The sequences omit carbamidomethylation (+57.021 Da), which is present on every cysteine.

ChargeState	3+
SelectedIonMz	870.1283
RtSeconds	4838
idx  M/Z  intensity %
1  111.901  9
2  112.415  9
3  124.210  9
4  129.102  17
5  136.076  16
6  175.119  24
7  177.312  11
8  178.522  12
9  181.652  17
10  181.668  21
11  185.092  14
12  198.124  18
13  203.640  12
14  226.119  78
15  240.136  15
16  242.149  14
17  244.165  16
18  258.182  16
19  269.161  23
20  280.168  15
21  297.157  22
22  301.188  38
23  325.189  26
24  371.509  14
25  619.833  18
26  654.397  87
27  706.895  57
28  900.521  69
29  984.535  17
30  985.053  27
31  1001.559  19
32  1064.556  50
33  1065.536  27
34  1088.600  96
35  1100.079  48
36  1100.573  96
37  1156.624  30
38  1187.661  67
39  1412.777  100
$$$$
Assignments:
  175.119 y(1) +R
  654.397 y(6)
  619.833 y(11)^2+
  984.535 y(18)^2+
  1064.556 y(19)^2+ +C
  1100.079 y(20)^2+ +A
  1156.624 y(21)^2+ +L
  226.119 b(3) +AGP
  297.157 b(4) +A
  198.124 a(3)
  269.161 a(4)
  1100.573 y(20)^2+ isotope
Likeliest peptide: AGPALACGNAFVLKPSERDPSVPVR
Confidence in the match: 90%
Precursor error: +1.5 ppm | Bonds covered: 8 of 24 | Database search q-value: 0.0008 | From protein: methylmalonate-semialdehyde dehydrogenase (CoA acylating) (mmsA, O53816) | Protein positions: 161-185 | Measured neutral mass: 2607.363 Da

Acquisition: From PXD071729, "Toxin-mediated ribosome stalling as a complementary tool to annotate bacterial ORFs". Organism(s): Mycobacterium tuberculosis H37Rv. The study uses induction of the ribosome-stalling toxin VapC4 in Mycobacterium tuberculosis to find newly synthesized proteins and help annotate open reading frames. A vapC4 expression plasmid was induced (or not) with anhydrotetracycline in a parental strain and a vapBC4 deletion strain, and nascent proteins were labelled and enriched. Proteins were digested with trypsin. Data were collected on Orbitrap Eclipse.